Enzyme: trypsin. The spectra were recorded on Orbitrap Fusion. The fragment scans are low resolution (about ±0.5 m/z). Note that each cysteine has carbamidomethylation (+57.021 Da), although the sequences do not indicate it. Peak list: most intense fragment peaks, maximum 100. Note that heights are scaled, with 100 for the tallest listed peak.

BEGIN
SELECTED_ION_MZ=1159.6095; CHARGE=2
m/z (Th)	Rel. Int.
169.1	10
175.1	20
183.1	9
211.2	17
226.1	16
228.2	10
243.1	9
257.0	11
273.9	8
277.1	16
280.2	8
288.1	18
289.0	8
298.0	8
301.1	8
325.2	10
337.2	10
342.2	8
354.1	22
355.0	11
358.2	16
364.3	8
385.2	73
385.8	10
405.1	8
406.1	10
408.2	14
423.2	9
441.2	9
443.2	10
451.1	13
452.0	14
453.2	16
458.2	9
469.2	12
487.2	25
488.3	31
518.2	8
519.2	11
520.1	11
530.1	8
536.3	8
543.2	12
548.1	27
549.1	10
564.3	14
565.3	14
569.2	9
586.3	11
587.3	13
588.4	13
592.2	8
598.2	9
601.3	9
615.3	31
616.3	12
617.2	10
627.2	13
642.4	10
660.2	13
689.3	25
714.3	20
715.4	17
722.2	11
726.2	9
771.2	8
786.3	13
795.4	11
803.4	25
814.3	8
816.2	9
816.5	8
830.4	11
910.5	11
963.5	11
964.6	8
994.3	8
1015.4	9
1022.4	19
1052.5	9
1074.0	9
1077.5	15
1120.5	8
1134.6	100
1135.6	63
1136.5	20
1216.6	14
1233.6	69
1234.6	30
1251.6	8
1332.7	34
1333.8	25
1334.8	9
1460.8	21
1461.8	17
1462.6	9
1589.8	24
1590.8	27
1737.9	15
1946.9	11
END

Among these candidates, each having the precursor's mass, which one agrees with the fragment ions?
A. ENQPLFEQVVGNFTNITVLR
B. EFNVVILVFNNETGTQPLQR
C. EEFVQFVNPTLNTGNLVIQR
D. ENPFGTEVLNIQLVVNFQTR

Option: A; peptide: ENQPLFEQVVGNFTNITVLR.

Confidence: 99%
Identified fragments:
* 1134.6 = y10+
* 1233.6 = y11+
* 1135.6 = y10+ isotope
* 1332.7 = y12+
* 488.3 = y4+
* 1234.6 = y11+ isotope
* 1590.8 = y14+ isotope
* 1333.8 = y12+ isotope
* 1589.8 = y14+
* 354.1 = b3-H2O+
* 1460.8 = y13+
* 175.1 = y1+
* 288.1 = y2+
* 715.4 = y6+
* 1461.8 = y13+ isotope
* 226.1 = b2-H2O+
* 1077.5 = y9+
* 452.0 = b4-NH3+
* 564.3 = b5-H2O+
* 1216.6 = y11-NH3+
* 451.1 = b4-H2O+
* 469.2 = b4+
* 795.4 = y14++
* 830.4 = a7+
* 963.5 = y8+
* 1946.9 = y17+
* 441.2 = a4+
* 601.3 = y5+
* 964.6 = y8+ isotope
* 816.5 = y7+